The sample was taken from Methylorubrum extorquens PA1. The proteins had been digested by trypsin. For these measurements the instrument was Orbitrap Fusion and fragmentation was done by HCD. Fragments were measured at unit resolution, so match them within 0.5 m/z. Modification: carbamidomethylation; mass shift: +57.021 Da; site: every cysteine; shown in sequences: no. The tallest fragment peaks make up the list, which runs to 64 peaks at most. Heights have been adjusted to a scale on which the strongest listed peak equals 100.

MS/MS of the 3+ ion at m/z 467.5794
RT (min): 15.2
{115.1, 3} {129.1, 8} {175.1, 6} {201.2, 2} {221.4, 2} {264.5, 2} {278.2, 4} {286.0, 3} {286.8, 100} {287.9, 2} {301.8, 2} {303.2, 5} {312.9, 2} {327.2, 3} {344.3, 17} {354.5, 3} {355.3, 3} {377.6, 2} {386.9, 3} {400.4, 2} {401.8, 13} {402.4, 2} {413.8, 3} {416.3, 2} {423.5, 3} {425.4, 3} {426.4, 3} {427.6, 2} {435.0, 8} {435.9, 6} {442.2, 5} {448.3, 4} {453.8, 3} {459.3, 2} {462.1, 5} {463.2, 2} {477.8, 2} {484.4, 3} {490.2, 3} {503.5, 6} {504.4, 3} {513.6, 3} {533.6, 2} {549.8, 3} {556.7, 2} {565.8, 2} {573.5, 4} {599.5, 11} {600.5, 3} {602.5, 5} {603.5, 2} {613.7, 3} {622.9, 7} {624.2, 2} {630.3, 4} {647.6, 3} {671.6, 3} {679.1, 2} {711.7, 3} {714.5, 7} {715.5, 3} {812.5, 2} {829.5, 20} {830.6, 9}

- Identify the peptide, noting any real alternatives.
  RVVEDDDLRQR
Match confidence: 99%

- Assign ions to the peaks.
  286.8 y4++, 303.2 y2, 344.3 y5++, 401.8 y6++, 484.4 b4, 573.5 y9++, 599.5 b5, 600.5 b5 M+1, 622.9 y10++, 714.5 b6, 715.5 b6 M+1, 829.5 b7, 830.6 b7 M+1

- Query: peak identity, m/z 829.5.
  The annotation at m/z 829.5 is b7, which stands for the first 7 residues (RVVEDDD), charge 1+.

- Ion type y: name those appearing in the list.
  y2, y4, y5, y6, y9 and y10.

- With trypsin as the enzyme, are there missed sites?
  2, located after R1 and R9.

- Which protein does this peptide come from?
  Putative glycosyl transferase (TK0001_3118, A0A2N9ARD2), residues 345 to 355 (shared; other genes: 1).